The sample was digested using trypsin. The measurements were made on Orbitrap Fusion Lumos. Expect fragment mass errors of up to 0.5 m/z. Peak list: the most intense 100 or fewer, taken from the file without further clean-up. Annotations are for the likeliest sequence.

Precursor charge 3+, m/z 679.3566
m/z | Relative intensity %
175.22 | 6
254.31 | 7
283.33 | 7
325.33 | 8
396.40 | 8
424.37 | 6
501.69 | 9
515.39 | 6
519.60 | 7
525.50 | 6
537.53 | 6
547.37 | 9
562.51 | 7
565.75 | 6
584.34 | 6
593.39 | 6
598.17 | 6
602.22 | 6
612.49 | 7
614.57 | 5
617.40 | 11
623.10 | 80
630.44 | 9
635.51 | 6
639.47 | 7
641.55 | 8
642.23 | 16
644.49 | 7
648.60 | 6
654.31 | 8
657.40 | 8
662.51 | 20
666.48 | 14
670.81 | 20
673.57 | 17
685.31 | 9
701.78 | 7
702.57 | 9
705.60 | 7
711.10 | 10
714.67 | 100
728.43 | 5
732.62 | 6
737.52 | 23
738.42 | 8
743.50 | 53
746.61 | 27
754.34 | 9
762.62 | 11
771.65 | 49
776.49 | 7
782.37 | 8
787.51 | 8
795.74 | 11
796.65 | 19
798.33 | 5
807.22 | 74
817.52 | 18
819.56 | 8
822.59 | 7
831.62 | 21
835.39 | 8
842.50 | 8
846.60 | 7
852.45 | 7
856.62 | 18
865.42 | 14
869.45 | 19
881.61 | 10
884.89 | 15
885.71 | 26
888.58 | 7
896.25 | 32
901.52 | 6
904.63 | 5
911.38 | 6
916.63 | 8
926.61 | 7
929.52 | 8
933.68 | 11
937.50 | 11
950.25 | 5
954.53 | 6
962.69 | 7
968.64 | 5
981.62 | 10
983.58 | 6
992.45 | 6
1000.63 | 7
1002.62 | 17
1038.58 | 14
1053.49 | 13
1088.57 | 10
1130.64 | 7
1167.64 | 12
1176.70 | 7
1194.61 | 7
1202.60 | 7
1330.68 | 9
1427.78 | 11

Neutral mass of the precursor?
2035.048 Da, which is the difference m/z − 1.00728 multiplied by 3.

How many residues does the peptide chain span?
It contains 19 residues.

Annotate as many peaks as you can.
- y1, 175.22
- y5, 547.37
- y7, 743.50
- y8, 937.50
- y9, 1038.58
- y10, 1167.64
- y11, 1330.68
- y12, 1427.78
- y12^2, 714.67
- y13^2, 771.65
- y14^2, 807.22
- y15^2, 856.62
- y16^2, 884.89
- y17^2, 933.68
- y17^3, 623.10
- b4, 325.33
- b5, 424.37
- b9, 869.45
- b15^2, 795.74
- y13-H2O^2, 762.62
- precursor-H2O^3, 673.57

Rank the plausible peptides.
LGPGVANPYETH[Carbamidomethyl]PVTLASR - very likely

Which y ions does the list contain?
y1, y5, y7, y8, y9, y10, y11, y12, y13, y14, y15, y16 and y17.